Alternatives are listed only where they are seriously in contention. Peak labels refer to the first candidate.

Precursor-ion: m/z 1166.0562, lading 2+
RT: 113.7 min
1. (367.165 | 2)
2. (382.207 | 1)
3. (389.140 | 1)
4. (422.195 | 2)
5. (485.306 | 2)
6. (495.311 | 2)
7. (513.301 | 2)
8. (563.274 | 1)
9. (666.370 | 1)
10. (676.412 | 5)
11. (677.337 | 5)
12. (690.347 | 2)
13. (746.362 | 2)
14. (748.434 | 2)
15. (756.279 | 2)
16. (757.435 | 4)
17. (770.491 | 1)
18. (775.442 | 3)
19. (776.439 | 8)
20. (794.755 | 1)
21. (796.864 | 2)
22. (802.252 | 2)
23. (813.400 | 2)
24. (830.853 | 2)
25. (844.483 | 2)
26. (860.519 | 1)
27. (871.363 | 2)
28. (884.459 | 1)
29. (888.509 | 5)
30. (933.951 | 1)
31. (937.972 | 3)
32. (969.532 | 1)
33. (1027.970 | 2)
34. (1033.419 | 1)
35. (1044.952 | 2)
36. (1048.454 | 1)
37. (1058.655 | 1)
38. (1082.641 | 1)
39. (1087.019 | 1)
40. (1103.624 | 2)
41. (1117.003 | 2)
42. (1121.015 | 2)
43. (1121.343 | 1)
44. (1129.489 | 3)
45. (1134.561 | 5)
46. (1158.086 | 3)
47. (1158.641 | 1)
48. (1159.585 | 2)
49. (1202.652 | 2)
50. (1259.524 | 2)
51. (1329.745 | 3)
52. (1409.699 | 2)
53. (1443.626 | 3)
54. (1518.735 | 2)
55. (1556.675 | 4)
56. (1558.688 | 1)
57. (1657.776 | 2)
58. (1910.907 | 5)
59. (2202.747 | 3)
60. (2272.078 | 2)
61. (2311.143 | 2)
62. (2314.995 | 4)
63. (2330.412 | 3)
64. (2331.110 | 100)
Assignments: 2331.110 precursor; 888.509 b9; 757.435 b8-H2O; 1556.675 y13; 1129.489 y9; 1443.626 y12; 775.442 b8; 513.301 b6; 485.306 a6; 1202.652 b12; 382.207 b5-H2O; 1087.019 y19(2+); 860.519 a9
Matches:
- GTGALIYVIDAQDDYM[Oxidation]EALTR (confidence 90%)
Error: -5.2 ppm; Intensity explained: 54%; Backbone bonds with an ion: 5 of 20; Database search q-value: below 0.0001; From protein: Ras-related GTP-binding protein C (RRAGC, Q9HB90); Location: 136-156; Organism: Homo sapiens; Measured neutral mass: 2330.098 Da; Order not fixed by the main ion series: G1-T2, G3-I6, Y7-V8, D10-Q12, D13-R21

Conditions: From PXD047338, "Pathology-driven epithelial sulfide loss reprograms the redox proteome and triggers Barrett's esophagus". The biological source of the sample is Homo sapiens. Experimental condition: material: esophageal biopsy. The proteins underwent trypsin digestion. The instrument in this experiment was timsTOF Pro 2.